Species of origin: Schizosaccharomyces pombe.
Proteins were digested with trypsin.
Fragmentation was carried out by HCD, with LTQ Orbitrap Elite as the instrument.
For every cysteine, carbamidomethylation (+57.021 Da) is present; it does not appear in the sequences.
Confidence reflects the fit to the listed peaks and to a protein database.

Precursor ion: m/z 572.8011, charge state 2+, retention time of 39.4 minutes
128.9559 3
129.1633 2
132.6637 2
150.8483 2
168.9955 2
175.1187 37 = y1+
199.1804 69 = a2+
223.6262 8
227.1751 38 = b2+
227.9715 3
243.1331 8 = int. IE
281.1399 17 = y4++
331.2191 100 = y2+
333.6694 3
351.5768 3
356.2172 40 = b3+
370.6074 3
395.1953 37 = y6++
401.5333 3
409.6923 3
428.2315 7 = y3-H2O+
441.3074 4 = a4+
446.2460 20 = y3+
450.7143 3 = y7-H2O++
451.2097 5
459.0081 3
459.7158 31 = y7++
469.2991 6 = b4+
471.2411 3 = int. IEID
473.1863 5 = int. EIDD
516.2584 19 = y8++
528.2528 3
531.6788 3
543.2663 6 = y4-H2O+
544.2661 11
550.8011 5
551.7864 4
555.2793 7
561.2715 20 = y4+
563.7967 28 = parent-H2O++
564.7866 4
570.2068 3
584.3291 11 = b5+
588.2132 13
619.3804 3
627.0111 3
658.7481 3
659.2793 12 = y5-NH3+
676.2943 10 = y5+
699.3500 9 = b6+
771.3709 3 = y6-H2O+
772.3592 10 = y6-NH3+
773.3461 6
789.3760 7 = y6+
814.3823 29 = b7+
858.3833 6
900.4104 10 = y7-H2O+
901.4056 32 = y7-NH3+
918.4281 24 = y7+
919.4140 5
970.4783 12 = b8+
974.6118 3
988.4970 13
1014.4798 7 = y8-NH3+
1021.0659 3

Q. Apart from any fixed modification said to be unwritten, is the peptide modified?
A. No.

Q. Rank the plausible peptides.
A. LIEIDDDRR (prob. 0.99)

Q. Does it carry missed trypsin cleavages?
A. 1 in total, after R8.

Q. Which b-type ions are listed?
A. b2, b3, b4, b5, b6, b7 and b8.

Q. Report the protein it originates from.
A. Small ribosomal subunit protein eS6B (rps602, Q9C0Z7), residues 15 to 23; the same sequence is also encoded elsewhere (other genes: 1).

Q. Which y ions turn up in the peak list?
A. y1, y2, y3, y4, y5, y6, y7 and y8.